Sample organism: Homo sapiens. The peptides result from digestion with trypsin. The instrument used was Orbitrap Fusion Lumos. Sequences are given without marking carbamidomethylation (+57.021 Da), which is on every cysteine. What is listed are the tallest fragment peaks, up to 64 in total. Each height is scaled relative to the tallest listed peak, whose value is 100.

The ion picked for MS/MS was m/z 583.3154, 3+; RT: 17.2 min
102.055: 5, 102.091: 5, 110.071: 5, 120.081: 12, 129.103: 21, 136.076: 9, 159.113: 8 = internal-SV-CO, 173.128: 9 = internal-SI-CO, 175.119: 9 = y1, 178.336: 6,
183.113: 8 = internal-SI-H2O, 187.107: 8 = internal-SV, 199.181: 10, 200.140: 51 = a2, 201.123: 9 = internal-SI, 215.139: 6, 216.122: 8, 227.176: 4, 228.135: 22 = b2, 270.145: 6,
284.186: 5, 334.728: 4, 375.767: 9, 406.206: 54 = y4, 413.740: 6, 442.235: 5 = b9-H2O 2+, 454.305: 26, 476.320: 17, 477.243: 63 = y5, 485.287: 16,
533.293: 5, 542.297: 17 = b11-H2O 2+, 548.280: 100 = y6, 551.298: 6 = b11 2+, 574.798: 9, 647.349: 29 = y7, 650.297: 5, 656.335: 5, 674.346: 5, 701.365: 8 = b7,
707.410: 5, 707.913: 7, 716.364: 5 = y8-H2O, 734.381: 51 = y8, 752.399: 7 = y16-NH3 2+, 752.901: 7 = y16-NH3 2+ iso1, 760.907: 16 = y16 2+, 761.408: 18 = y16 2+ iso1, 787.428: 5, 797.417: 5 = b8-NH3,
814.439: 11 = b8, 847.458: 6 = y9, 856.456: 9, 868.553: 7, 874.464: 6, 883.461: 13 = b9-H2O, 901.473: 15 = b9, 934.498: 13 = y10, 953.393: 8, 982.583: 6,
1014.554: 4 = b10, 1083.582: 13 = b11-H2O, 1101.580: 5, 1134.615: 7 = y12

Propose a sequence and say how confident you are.
NLGSNKSISISVAAGSSR (prob. 99%)

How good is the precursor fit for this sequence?
Since the calculated m/z is 583.3148, the error works out to +1.1 ppm.

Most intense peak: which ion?
The signal at m/z 548.280 corresponds to y6, namely the last 6 residues (AAGSSR), charge 1+.